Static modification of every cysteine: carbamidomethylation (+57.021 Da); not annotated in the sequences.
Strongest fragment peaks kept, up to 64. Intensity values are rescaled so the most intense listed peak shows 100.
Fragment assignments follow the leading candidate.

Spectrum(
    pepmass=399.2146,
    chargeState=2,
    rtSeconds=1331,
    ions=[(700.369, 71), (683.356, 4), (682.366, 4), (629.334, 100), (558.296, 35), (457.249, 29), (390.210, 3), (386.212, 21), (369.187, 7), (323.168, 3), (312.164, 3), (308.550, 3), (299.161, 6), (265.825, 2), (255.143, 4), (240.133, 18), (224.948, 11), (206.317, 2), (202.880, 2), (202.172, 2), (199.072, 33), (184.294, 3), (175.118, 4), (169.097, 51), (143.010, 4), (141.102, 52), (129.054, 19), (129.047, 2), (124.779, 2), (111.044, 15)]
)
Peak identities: 175.118 -> y1; 386.212 -> y4; 457.249 -> y5; 558.296 -> y6; 629.334 -> y7; 700.369 -> y8; 169.097 -> b2; 240.133 -> b3; 255.143 -> y2-NH3; 312.164 -> y3-NH3; 369.187 -> y4-NH3; 682.366 -> y8-H2O; 323.168 -> b4-H2O; 141.102 -> a2; 390.210 -> p-H2O++
Top candidate: PAATAGGPR
Reliability: 0.99
Chemical formula: C33H56N12O11
Taxon: Homo sapiens

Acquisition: The sample was prepared from Homo sapiens. Fragmentation used: HCD.